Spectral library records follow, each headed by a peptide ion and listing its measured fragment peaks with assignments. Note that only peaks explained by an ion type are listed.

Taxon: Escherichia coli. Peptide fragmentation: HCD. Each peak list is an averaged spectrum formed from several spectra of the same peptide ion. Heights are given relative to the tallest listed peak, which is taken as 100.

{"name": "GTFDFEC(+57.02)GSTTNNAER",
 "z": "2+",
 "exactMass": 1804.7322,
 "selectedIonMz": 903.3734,
 "m_z": [120.081, 131.083, 133.044, 159.077, 175.118, 249.124, 277.119, 288.134, 304.162, 346.143, 364.154, 375.201, 403.162, 421.172, 489.241, 568.245, 603.289, 679.274, 704.338, 805.381, 892.410, 932.414, 949.435, 1092.451, 1109.463, 1220.501, 1238.502, 1385.581, 1500.607],
 "h": [92, 8, 9, 17, 41, 11, 17, 15, 8, 8, 6, 12, 16, 24, 14, 10, 22, 8, 26, 32, 23, 10, 84, 17, 100, 10, 61, 26, 17],
 "assignment": ["Imm-F", "a2", "Imm-C(cam)", "b2", "y1", "internal TF", "internal FE", "b3-H2O", "y2", "internal TFD-H2O", "internal TFD", "y3", "b4-H2O", "b4", "y4", "b5", "y5", "b6-H2O", "y6", "y7", "y8", "y9-NH3", "y9", "y10-NH3", "y10", "y11-H2O", "y11", "y12", "y13"]}
Conf.: high, 99%

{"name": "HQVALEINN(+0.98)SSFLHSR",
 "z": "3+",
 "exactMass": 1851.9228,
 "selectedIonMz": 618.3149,
 "m_z": [143.118, 171.113, 175.119, 200.108, 207.113, 233.165, 235.107, 249.099, 261.160, 262.151, 266.125, 338.183, 347.181, 365.193, 399.210, 417.217, 436.231, 474.731, 512.295, 531.753, 549.316, 641.349, 650.364, 659.364, 660.357, 678.357, 746.394, 791.442, 833.426, 948.454, 1045.473, 1062.497],
 "h": [11, 11, 29, 9, 22, 13, 9, 12, 9, 18, 32, 10, 10, 17, 31, 15, 31, 9, 24, 9, 40, 8, 8, 21, 9, 100, 39, 20, 47, 46, 12, 48],
 "assignment": ["internal VA-CO", "internal VA", "y1", "y3++", "internal SF-CO", "internal FL-CO", "internal SF", "b2-NH3", "internal FL", "y2", "b2", "internal LHS", "b3-H2O", "b3", "y3", "y7++", "b4", "y8++", "y4", "y9++", "b5", "y5-H2O", "a6", "y5", "y5 13C", "b6", "y6", "b7", "y7", "y8", "y9-NH3", "y9"]}
Conf.: high, 99%